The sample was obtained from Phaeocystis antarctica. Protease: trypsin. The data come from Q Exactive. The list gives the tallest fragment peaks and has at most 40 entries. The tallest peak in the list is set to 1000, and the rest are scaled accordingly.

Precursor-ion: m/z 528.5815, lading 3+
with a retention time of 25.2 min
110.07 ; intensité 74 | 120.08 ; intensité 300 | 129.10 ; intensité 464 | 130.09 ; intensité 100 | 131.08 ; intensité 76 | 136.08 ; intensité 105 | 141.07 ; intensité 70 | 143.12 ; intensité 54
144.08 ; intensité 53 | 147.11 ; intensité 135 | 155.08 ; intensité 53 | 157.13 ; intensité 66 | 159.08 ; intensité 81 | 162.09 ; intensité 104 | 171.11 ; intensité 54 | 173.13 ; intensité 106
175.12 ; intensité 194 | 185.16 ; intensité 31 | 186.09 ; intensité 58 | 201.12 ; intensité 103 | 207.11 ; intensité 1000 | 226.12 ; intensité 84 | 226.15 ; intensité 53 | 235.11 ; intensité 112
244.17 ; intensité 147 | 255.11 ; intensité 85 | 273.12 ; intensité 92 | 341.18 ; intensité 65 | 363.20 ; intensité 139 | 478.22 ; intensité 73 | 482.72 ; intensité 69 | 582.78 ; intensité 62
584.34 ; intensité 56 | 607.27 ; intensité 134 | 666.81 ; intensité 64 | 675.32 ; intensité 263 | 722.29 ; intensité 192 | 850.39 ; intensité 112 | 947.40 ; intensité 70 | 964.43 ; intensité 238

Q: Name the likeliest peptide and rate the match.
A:
* SFGGASINKDEDSTR | almost certain

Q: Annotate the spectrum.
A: 175.12 y1+ +R, 363.20 y3+ +ST, 478.22 y4+ +D, 607.27 y5+ +E, 722.29 y6+ +D, 850.39 y7+ +K, 964.43 y8+ +N, 482.72 y8++, 582.78 y10++ +SI, 675.32 y13++ +GGA, 235.11 b2+ +SF, 947.40 y8-NH3+, 666.81 y13-NH3++, 207.11 a2+, 131.08 AS-CO internal, 141.07 AS-H2O internal, 159.08 AS internal, 173.13 SI-CO internal, 186.09 GGA internal, 201.12 SI internal, 273.12 GGAS internal, 120.08 Imm-F

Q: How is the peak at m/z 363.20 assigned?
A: m/z 363.20 is assigned as y3+, that is, the last 3 residues (STR), charge 1+.

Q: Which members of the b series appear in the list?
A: b2.

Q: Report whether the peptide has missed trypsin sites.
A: Missed cleavage count: 1; located after K9.

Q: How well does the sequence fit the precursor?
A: A theoretical m/z of 528.5814 puts the error at +0.2 ppm.